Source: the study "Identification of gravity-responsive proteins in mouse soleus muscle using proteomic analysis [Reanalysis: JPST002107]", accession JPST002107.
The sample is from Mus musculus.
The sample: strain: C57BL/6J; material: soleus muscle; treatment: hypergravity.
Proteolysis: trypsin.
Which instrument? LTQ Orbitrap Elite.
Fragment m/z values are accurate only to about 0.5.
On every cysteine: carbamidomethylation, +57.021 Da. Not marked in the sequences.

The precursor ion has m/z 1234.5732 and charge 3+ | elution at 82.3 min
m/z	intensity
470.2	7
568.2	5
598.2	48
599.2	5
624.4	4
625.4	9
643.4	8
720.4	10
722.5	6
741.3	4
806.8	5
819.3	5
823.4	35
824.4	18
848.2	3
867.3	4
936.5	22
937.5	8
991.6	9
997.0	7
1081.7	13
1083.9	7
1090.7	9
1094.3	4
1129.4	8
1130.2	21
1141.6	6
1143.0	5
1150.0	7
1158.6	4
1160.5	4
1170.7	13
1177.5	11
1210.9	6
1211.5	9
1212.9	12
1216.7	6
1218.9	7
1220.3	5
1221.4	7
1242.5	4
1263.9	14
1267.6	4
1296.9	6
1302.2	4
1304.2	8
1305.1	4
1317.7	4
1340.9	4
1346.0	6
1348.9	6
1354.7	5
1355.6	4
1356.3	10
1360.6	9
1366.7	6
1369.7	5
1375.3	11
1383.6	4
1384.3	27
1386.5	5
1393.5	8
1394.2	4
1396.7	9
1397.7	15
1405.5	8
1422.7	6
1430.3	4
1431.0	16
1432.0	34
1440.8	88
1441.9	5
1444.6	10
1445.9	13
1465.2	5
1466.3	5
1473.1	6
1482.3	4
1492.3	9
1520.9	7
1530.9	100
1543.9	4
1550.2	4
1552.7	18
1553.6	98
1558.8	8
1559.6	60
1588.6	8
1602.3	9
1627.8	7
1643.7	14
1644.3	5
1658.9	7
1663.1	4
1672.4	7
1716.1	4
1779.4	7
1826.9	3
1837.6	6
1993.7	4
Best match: TGDSGPAGPP(ox)GPP(ox)GPP(ox)GPPGPP(ox)SGGYDFSFLPQPPQEK (30%)
Precursor neutral mass: 3700.698 Da
Fragment annotation:
568.2 b7-18
598.2 y5
599.2 y5 isotope
823.4 y7
824.4 y7 isotope
936.5 y8
937.5 y8 isotope
997.0 b23^2
1129.4 y21^2
1170.7 y10
1177.5 b14
1317.7 y11
1383.6 b30^2
1396.7 y27^2
1431.0 b31-18^2
1444.6 b17
1552.7 b33^2
1558.8 y31^2